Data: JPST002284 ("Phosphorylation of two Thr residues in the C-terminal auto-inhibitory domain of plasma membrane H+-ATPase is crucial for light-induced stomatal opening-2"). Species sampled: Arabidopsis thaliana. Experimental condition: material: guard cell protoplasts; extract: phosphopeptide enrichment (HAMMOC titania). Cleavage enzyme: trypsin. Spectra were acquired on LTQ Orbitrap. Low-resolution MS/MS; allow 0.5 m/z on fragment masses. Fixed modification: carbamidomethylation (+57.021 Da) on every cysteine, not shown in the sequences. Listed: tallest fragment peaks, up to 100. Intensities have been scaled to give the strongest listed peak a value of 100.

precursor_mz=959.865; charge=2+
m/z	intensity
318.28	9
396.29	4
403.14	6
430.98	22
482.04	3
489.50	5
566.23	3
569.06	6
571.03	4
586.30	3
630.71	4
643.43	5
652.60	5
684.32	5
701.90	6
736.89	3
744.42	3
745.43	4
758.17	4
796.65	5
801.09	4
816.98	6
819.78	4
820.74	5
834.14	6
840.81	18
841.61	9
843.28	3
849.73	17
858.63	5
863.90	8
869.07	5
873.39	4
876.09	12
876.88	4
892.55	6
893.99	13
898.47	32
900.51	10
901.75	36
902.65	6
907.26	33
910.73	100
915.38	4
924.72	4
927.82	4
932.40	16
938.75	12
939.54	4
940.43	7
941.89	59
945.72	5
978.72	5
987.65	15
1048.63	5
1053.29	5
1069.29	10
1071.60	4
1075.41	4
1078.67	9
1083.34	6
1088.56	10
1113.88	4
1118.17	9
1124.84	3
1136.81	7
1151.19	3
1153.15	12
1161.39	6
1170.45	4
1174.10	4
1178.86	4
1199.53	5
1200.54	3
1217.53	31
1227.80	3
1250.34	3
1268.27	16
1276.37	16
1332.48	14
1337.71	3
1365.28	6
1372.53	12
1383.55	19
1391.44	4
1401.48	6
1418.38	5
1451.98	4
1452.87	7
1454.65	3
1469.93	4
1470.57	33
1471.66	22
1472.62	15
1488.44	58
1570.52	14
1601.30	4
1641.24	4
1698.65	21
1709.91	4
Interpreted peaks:
  932.40 y8
  1161.39 y10 +DN
  1276.37 y11 +D
  1391.44 y12 +D
  1488.44 y13 +P
  318.28 b3 +IFG
  430.98 b4 +L
  643.43 b6 +PD
  873.39 b8 +DD
  987.65 b9 +N
  1088.56 b10 +T
  1217.53 b11 +E
  1332.48 b12 +D
  1570.52 b14 +S[Phospho]A
  1698.65 b15 +Q
  569.06 y5-H2O
  1071.60 b10-NH3
  1199.53 b11-H2O
  1401.48 b13-H3PO4
  910.73 precursor-H3PO4++
Top candidate: IFGLPDDDNTEDS[Phospho]AQDS
Est. probability: 99%
Modified residues: phosphorylation on S13
Elemental formula: C75H112N19O38P
Share of listed intensity explained: 35%
Backbone bonds with an ion: 12 of 16
Measured neutral mass: 1917.715 Da
Order not shown by the fragments: I1-G3, S13-A14, D16-S17